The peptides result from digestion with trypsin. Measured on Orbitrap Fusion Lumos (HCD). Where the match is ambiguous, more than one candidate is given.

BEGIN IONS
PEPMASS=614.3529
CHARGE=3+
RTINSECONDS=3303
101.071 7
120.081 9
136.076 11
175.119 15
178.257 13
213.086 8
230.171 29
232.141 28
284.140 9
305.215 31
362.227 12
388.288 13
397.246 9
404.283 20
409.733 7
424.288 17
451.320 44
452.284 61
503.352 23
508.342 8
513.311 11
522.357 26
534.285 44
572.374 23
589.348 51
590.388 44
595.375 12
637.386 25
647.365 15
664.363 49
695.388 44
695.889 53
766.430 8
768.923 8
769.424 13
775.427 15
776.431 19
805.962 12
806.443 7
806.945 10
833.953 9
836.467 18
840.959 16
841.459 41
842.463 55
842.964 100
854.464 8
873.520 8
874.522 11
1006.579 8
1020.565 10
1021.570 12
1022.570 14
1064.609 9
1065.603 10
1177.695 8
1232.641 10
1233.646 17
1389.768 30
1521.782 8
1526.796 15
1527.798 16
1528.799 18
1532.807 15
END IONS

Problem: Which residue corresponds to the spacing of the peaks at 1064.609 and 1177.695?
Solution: Spacing 113.086 -> leucine or isoleucine (L/I), residue mass 113.084.

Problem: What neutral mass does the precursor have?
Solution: 1840.037 Da. Working: subtract the proton mass 1.00728 from the m/z, then multiply by 3.

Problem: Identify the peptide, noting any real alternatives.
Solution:
1. [TMTpro]-FPDLAAEK[TMTpro]EGR: very strong, 99%

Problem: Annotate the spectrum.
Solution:
m/z 120.081: Imm-F
m/z 175.119: y1
m/z 232.141: y2
m/z 305.215: cleaved tag
m/z 397.246: y4++
m/z 424.288: a1
m/z 452.284: b1
m/z 589.348: y8++
m/z 664.363: b3
m/z 695.388: y10++
m/z 695.889: y10++ M+1
m/z 1064.609: y7
m/z 1065.603: y7 M+1
m/z 1177.695: y8
m/z 1389.768: y10
Probably co-isolated: [TMTpro]-VVSPWNSEDAK[TMTpro], charge 3, m/z 614.01; its peaks: y1 451.320, b2 503.352, y2 522.357, b3 590.388, y3 637.386, y4 766.430, b5 873.520